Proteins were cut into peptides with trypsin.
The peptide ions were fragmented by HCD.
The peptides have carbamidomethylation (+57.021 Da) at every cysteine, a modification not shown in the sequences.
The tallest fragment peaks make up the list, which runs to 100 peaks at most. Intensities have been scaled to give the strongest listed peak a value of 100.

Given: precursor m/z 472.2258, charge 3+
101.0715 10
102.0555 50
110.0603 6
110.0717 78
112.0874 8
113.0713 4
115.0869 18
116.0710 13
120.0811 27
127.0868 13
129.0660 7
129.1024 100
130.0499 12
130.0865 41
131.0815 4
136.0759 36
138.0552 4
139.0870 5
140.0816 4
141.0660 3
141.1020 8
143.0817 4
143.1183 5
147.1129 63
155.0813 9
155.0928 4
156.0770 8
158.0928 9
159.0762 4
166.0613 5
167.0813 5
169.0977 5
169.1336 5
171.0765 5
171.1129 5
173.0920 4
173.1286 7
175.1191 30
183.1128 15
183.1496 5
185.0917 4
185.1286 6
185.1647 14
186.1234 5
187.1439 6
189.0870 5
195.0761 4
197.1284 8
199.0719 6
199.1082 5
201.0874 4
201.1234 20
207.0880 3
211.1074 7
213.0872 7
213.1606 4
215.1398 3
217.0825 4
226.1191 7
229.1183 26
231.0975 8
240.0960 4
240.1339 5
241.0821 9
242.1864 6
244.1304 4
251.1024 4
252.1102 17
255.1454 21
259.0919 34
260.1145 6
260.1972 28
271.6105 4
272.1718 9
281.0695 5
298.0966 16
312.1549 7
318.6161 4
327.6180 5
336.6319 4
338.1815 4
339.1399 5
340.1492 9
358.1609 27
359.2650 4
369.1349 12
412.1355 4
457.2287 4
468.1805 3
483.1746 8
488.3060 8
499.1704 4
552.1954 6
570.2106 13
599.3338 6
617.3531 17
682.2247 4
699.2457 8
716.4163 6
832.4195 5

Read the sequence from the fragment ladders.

The precursor has m/z 472.2258 and charge 3+, which gives a neutral mass of 1413.656 Da.

y ions in order from the C-terminus, measured from water plus a proton (19.018):
y1 147.1129: +128.0951 = K
y2 260.1972: +113.0843 = L/I
y3 359.2650: +99.0678 = V
y4 488.3060: +129.0410 = E
y5 617.3531: +129.0471 = E
y6 716.4163: +99.0632 = V
MH+ minus the last y ion: 698.25 = an unresolved gap

Reading from the N-terminal end, the b series starts at a proton (1.007):
b 369.1349: +368.1276 = an unresolved gap
b 483.1746: +114.0397 = N
b 570.2106: +87.0360 = S
b 699.2457: +129.0351 = E

These steps get as far as <gap 368.1276>NSEVEEVLK, leaving the gaps open. Read L as L or I.

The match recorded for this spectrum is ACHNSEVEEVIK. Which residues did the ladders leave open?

- AC(cam)H: calculated 368.127, observed 368.1276
The whole peptide comes to 1413.656 Da, against 1413.656 measured.

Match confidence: confident, 99%
Assigned peaks: 102.0555 is E immonium, 110.0717 is H immonium, 129.1024 is y1-18, 130.0865 is y1-17, 147.1129 is y1, 242.1864 is y2-18, 260.1972 is y2, 339.1399 is int HNS, 340.1492 is int EVE-18, 358.1609 is int EVE, 359.2650 is y3, 369.1349 is b3, 457.2287 is int VEEV, 468.1805 is int HNSE, 483.1746 is b4, 488.3060 is y4, 499.1704 is int CHNS, 552.1954 is b5-18, 570.2106 is b5, 599.3338 is y5-18, 617.3531 is y5, 682.2247 is b6-17, 699.2457 is b6, 716.4163 is y6